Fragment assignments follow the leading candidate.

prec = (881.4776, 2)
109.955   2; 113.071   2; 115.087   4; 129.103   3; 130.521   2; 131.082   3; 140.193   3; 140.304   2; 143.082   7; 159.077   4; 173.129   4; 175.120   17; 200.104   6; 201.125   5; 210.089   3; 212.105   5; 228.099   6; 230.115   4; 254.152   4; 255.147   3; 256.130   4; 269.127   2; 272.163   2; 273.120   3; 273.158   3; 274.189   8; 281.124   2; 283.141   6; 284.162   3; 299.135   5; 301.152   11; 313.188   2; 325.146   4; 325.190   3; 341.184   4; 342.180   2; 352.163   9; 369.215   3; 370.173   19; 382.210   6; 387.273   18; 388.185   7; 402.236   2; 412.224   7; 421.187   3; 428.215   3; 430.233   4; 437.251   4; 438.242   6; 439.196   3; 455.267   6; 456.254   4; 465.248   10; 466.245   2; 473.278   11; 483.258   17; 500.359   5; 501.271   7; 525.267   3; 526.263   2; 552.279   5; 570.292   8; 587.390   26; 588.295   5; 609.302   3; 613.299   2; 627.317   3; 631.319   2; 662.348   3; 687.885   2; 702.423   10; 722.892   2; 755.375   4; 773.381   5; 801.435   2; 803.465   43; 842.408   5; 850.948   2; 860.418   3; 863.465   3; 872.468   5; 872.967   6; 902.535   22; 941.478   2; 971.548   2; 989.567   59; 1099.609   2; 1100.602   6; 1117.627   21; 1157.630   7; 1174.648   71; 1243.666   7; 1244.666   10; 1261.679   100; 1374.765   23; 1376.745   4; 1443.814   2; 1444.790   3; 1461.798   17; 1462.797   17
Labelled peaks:
175.120 y1 +R
274.189 y2 +V
387.273 y3 +L
500.359 y4 +I
587.390 y5 +S
702.423 y6 +D
803.465 y7 +T
902.535 y8 +V
989.567 y9 +S
1117.627 y10 +Q
1174.648 y11 +G
1261.679 y12 +S
1374.765 y13 +L
687.885 y13^2+
1461.798 y14 +S
143.082 b2 +AA
200.104 b3 +G
301.152 b4 +T
388.185 b5 +S
501.271 b6 +L
773.381 b9 +SGQ
860.418 b10 +S
971.548 y9-H2O
1099.609 y10-H2O
1100.602 y10-NH3
1157.630 y11-NH3
1243.666 y12-H2O
722.892 y14-NH3^2+
801.435 y16-H2O^2+
283.141 b4-H2O
370.173 b5-H2O
483.258 b6-H2O
570.292 b7-H2O
627.317 b8-H2O
755.375 b9-H2O
842.408 b10-H2O
941.478 b11-H2O
115.087 a2
273.158 a4
872.468 prec-H2O^2+
872.967 prec-NH3^2+
131.082 int GT-CO
159.077 int GT
173.129 int SL-CO
201.125 int SL
212.105 int AGT-H2O
230.115 int AGT
273.120 int SGQ
1244.666 y12-H2O iso1
1462.797 y14 iso1
Best candidate: AAGTSLSGQSVTDSILVR
Match probability: 0.99
Modified residues: none

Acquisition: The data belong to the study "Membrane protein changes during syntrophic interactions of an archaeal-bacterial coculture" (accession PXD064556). Organisms in this study: Nitratidesulfovibrio vulgaris str. Hildenborough and Methanococcus maripaludis S2. Conditions of this sample: material: whole cells; medium: CCMA medium, anaerobic, 37 °C; time: stationary phase. Digestion: trypsin. The fragmentation method was HCD, and the measurements were made on Orbitrap Exploris 480.